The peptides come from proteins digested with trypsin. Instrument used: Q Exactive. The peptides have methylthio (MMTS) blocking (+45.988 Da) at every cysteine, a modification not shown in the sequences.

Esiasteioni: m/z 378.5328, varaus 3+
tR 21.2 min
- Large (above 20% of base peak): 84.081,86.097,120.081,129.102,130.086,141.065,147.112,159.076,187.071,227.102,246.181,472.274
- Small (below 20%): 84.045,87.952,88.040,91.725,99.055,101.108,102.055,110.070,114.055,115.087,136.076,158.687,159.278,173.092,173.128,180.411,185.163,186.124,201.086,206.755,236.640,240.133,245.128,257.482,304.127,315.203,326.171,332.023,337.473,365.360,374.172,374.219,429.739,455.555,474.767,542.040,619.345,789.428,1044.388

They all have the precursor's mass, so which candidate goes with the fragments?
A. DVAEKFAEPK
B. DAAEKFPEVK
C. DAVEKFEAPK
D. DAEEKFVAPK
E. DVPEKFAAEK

The peptide is DAAEKFPEVK (B). A count of matched b and y ions gives 1 for A, 7 for B, 3 for C, 3 for D and 1 for E.

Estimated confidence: 0.99
Ions assigned: imm. E-H2O 84.045; imm. K-NH3 84.081; a1 88.040; imm. K 101.108; imm. E 102.055; imm. F 120.081; y1-H2O 129.102; y1-NH3 130.086; y1 147.112; a2 159.076; int AE-CO 173.092; b2 187.071; int AE 201.086; int PE 227.102; y4²⁺ 236.640; int FP 245.128; y2 246.181; int PEV 326.171; int FPE 374.172; y6²⁺ 374.219; y7-H2O²⁺ 429.739; y4 472.274; y5 619.345